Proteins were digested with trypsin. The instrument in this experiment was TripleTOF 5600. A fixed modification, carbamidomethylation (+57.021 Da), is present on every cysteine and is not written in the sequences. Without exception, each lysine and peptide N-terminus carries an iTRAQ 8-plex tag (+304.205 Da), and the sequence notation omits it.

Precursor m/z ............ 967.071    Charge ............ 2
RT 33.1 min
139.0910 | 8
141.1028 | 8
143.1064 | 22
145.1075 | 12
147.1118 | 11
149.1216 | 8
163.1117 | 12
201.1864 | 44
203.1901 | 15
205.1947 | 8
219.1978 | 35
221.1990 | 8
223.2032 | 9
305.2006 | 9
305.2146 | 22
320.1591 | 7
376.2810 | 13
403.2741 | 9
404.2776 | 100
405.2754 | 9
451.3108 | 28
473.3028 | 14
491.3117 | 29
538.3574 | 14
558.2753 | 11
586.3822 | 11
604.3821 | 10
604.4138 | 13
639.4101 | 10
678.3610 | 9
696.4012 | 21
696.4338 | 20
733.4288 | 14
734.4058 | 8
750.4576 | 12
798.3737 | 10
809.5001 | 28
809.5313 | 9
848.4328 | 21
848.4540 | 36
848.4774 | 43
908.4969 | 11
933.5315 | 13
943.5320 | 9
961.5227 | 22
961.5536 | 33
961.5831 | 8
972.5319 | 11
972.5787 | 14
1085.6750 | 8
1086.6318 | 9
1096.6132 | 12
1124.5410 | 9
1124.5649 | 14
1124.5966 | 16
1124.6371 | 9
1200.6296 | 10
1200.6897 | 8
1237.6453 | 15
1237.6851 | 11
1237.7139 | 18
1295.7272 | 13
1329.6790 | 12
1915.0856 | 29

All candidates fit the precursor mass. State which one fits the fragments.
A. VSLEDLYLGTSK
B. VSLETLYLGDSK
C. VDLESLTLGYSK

Select A (VSLEDLYLGTSK). b and y ion matches: 13 for A, 6 for B and 6 for C.

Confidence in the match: confident
What each peak is: {"451.3108": "y1", "538.3574": "y2", "639.4101": "y3", "809.5001": "y5", "972.5787": "y6", "1200.6897": "y8", "404.2776": "b1", "491.3117": "b2", "733.4288": "b4", "848.4774": "b5", "961.5536": "b6", "1124.5966": "b7", "1237.6851": "b8", "473.3028": "b2-H2O", "586.3822": "b3-H2O", "943.5320": "b6-H2O", "376.2810": "a1", "1096.6132": "a7", "305.2146": "cleaved tag"}